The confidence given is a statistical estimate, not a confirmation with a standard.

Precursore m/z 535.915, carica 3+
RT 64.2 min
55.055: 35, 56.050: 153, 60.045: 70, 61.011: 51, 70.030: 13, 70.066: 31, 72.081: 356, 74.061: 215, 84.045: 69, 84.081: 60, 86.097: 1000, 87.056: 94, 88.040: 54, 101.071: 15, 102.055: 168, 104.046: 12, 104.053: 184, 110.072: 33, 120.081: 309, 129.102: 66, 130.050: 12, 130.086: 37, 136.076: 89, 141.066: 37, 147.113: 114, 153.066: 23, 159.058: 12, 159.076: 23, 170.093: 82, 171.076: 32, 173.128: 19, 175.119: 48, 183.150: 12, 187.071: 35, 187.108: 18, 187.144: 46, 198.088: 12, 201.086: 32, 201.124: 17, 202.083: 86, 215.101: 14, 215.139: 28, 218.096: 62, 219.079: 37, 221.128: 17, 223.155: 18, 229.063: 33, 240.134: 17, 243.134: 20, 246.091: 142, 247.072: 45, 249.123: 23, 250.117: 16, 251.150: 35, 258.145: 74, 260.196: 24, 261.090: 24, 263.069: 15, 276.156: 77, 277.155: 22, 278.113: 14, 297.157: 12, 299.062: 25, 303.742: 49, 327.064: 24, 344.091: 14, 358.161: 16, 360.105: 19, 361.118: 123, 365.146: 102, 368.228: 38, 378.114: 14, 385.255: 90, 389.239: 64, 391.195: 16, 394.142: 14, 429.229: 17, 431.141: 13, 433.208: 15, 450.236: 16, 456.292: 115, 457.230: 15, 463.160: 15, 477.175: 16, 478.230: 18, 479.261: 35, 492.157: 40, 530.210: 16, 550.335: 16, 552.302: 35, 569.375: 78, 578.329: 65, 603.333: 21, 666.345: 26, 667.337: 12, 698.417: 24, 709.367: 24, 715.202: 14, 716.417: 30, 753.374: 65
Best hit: NMDMFTLSNYLEK (99%)
Modifications: none
Calculated mass: 1604.7215 Da
Intensity explained: 64%
Cleavages seen: 9 of 12
From protein: Phosphoketolase (FTRO_0080320, A0A3F3H105)
Residues: 412-424
Taxon: Fructobacillus tropaeoli
Neutral mass: 1604.723 Da
Residues the ladder does not order: N1-M2, F5-L7
Interpreted peaks: 147.113: y_1 | 74.061: y_1^2+ | 276.156: y_2 | 389.239: y_3 | 552.302: y_4 | 666.345: y_5 | 753.374: y_6 | 246.091: b_2 | 361.118: b_3 | 492.157: b_4 | 129.102: y_1-H2O | 130.086: y_1-NH3 | 258.145: y_2-H2O | 229.063: b_2-NH3 | 344.091: b_3-NH3 | 87.056: a_1 | 218.096: a_2 | 173.128: internal-LS-CO | 187.144: internal-TL-CO | 201.124: internal-LS | 202.083: internal-SN | 215.139: internal-TL | 221.128: internal-FT-CO | 243.134: internal-LE | 249.123: internal-FT | 250.117: internal-NY-CO | 277.155: internal-YL | 278.113: internal-NY | 365.146: internal-SNY | 378.114: internal-MDM | 391.195: internal-NYL | 394.142: internal-DMF | 478.230: internal-LSNY | 60.045: imm S | 84.045: imm E-H2O | 84.081: imm K-NH3 | 86.097: imm L/I | 88.040: imm D | 102.055: imm E | 104.053: imm M | 120.081: imm F | 136.076: imm Y
Likely interfering peptide: HLLDVMEAELAPIR (3+), giving 175.119: y_1 | 251.150: b_2 | 385.255: y_3 | 456.292: y_4 | 479.261: b_4 | 569.375: y_5 | 578.329: b_5 | 698.417: y_6 | 709.367: b_6

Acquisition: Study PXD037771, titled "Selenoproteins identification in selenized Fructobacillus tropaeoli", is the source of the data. Sample: Fructobacillus tropaeoli. Experimental condition: strain: CRL 2034; material: cell-free extract; medium: MRSf; time: 24 h growth; extract: size-exclusion chromatography selenium peak fraction, trypsin digest. Proteins were cut into peptides with trypsin. Acquisition details: instrument Q Exactive HF, fragmentation HCD.